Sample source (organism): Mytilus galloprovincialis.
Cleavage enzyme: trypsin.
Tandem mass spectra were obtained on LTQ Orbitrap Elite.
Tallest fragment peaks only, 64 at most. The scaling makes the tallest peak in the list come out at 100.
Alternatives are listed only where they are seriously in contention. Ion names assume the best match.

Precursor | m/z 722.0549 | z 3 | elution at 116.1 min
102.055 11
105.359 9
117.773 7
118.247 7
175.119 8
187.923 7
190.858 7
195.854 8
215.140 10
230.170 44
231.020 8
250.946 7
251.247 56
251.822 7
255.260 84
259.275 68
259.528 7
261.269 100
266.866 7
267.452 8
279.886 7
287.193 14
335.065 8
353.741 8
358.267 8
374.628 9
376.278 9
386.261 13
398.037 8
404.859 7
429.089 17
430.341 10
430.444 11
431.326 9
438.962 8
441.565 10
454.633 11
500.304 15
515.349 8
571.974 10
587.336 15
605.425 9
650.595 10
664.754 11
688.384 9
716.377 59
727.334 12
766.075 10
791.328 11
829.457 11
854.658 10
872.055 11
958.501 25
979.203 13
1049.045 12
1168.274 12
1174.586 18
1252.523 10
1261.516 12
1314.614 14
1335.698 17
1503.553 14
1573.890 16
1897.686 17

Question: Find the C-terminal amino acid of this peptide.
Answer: Lysine (K)

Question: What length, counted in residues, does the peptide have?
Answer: 15 residues long.

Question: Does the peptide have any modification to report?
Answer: Yes, specifically a TMT 6/10/11-plex tag on the N-terminus and a TMT 6/10/11-plex tag on K15.

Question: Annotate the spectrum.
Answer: imm(E) 102.06; cleaved tag 230.17; b1 287.19; a2 358.27; y1 376.28; b2 386.26; b3 500.30; y2-NH3 515.35; b4 587.34; a5 688.38; b5 716.38; b6 829.46; b7 958.50; b9 1174.59; y9 1335.70

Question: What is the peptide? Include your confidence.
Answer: [TMT6plex]-GVNSELESELEDTRK[TMT6plex]
Match confidence: firm
Other contenders: n/a

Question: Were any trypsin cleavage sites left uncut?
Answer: Yes, 1: after R14.

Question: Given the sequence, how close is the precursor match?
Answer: A theoretical m/z of 722.0548 puts the error at +0.2 ppm.

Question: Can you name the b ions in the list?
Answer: b1, b2, b3, b4, b5, b6, b7 and b9.